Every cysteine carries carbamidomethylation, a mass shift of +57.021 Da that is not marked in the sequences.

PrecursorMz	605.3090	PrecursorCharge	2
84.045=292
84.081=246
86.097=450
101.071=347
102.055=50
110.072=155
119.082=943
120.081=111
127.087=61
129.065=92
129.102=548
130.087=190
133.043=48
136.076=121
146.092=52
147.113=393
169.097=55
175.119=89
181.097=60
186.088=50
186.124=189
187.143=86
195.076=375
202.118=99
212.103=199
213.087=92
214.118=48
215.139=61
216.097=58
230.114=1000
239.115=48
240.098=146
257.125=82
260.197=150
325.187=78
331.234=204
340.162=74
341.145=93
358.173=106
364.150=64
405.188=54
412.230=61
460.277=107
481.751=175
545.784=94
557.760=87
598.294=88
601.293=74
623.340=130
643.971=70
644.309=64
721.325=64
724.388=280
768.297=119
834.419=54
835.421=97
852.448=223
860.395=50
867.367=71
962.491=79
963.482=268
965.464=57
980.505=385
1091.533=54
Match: TQQQTYEALK
How sure: confident
Other candidates: none
Chemical formula: C52H84N14O19
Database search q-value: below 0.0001
Source protein: V-type proton ATPase subunit C (NEMVEDRAFT_v1g160000, A7RL79)
Interpreted peaks:
84.045=292 imm E-H2O
84.081=246 imm K-NH3
86.097=450 imm L/I
101.071=347 imm Q
102.055=50 imm E
110.072=155 ?
119.082=943 ?
120.081=111 ?
127.087=61 ?
129.065=92 ?
129.102=548 y1-H2O+
130.087=190 y1-NH3+
133.043=48 ?
136.076=121 imm Y
146.092=52 ?
147.113=393 y1+
169.097=55 ?
175.119=89 ?
181.097=60 ?
186.088=50 ?
186.124=189 ?
187.143=86 ?
195.076=375 ?
202.118=99 a2+
212.103=199 b2-H2O+
213.087=92 b2-NH3+
214.118=48 ?
215.139=61 ?
216.097=58 ?
230.114=1000 b2+
239.115=48 ?
240.098=146 ?
257.125=82 internal-QQ
260.197=150 y2+
325.187=78 ?
331.234=204 y3+
340.162=74 b3-H2O+
341.145=93 b3-NH3+
358.173=106 b3+
364.150=64 internal-YEA
405.188=54 ?
412.230=61 ?
460.277=107 y4+
481.751=175 y8-H2O++
545.784=94 y9-H2O++
557.760=87 ?
598.294=88 ?
601.293=74 ?
623.340=130 y5+
643.971=70 ?
644.309=64 ?
721.325=64 ?
724.388=280 y6+
768.297=119 ?
834.419=54 ?
835.421=97 y7-NH3+
852.448=223 y7+
860.395=50 ?
867.367=71 ?
962.491=79 y8-H2O+
963.482=268 y8-NH3+
965.464=57 ?
980.505=385 y8+
1091.533=54 y9-NH3+

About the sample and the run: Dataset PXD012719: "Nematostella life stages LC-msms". Origin (species): Nematostella vectensis. Digestion enzyme: trypsin. MS/MS on Q Exactive, fragmentation by HCD.